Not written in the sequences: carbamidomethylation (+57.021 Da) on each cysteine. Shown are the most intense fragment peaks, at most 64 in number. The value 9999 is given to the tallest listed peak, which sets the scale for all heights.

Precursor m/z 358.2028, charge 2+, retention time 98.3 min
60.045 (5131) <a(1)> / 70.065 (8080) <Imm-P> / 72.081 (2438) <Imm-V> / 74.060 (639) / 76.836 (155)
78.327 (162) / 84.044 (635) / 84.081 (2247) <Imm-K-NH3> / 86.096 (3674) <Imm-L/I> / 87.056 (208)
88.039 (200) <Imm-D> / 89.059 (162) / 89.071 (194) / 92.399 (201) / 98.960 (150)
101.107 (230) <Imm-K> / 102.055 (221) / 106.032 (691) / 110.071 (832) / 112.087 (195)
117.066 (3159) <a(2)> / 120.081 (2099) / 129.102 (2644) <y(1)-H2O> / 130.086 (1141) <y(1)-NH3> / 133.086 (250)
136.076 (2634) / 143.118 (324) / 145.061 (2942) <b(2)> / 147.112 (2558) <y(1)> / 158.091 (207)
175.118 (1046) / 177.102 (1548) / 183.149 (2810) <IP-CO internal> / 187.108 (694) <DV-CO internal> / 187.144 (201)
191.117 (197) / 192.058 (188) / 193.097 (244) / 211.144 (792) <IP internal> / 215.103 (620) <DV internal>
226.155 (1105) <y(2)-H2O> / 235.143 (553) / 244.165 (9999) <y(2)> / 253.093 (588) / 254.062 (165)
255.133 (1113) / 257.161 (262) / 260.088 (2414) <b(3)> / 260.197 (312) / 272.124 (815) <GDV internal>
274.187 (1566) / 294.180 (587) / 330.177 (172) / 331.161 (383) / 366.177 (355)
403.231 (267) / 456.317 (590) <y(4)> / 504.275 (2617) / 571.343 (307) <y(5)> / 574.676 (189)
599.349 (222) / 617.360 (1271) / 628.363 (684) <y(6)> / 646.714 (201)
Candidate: SGDVIPK
Estimated confidence: 98%
PTMs: none | Elemental formula: C31H54N8O11 | Precursor error: -0.2 ppm | Intensity explained: 70% | Bonds covered: 5 of 6 | Source protein: DNA ligase (ligA, O25336) | Residues: 372-378 | Organism: Helicobacter pylori | Order not fixed by the main ion series: V4-I5

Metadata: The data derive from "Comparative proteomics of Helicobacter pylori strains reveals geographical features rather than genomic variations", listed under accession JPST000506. Sample details: organism: Helicobacter pylori. The protein sample was treated with trypsin for digestion.